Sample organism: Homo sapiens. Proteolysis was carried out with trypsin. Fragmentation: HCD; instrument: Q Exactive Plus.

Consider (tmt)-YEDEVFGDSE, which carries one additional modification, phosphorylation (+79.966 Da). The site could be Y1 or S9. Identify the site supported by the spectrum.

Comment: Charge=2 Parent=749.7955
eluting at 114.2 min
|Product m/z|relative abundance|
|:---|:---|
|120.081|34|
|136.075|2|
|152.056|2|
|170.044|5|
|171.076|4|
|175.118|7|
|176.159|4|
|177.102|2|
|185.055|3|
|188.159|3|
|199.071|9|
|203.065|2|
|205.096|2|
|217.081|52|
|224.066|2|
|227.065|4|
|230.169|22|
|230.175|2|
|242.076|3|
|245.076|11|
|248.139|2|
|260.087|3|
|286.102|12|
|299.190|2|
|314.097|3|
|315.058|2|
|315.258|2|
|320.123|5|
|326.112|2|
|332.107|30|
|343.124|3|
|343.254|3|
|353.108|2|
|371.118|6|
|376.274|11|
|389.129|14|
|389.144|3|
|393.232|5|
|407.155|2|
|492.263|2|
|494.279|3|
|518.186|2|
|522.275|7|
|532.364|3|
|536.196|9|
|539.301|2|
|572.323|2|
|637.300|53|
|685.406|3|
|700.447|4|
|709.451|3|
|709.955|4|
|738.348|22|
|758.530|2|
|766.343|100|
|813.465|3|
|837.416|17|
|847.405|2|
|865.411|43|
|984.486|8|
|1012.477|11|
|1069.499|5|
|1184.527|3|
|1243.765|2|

S9 is the site: (tmt)-YEDEVFGDS(ph)E. Fits S9, not Y1: b3 at 637.300, b4 at 766.343 and b5 at 865.411.

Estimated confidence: very strong
Fragment ions:
* 120.081 = imm. F
* 136.075 = imm. Y
* 177.102 = FG-CO internal
* 205.096 = FG internal
* 217.081 = y2-H3PO4
* 227.065 = ED-H2O internal
* 230.169 = tag ion
* 245.076 = ED internal
* 315.058 = y2
* 320.123 = FGD internal
* 332.107 = y3-H3PO4
* 389.129 = y4-H3PO4
* 393.232 = b1
* 494.279 = a2
* 522.275 = b2
* 536.196 = y5-H3PO4
* 637.300 = b3
* 738.348 = a4
* 766.343 = b4
* 837.416 = a5
* 847.405 = b5-H2O
* 865.411 = b5
* 984.486 = a6
* 1012.477 = b6
* 1069.499 = b7
* 1184.527 = b8